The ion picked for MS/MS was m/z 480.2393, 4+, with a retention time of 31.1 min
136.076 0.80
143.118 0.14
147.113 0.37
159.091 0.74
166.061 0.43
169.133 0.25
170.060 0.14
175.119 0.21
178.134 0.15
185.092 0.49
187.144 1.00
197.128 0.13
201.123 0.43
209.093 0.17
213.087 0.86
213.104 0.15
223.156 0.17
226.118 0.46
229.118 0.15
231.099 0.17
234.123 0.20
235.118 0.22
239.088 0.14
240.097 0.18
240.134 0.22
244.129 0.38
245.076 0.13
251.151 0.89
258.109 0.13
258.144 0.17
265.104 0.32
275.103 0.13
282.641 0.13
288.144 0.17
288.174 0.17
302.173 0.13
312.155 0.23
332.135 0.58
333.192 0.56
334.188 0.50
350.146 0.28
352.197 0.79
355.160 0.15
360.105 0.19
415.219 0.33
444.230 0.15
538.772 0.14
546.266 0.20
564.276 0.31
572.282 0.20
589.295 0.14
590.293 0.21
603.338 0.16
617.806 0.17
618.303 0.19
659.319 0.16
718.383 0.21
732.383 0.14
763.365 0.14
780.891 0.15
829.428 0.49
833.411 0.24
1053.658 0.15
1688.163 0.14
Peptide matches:
1) KEPVDEDLYPEHYRK	0.90
Modified residues: none
Monoisotopic mass: 1916.9268 Da
Mass error: +0.7 ppm
Protein match: DNA (cytosine-5)-methyltransferase 1 (DNMT1, P26358)
Taxon: Homo sapiens
Annotation: 136.076 imm. Y | 147.113 y1 | 240.134 b2-H2O | 258.144 b2 | 302.173 y4++ | 415.219 y6++ | 603.338 y4 | 732.383 y5 | 829.428 y6

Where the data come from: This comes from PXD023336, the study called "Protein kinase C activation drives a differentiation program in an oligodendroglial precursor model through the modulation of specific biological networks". The sample was taken from Homo sapiens. Conditions of this sample: strain: MO3.13 oligodendroglial cell line; material: cells; treatment: untreated control; medium: DMEM high glucose with 10% FBS. The enzyme used for digestion was trypsin. Instrument: Q Exactive (fragmentation by HCD).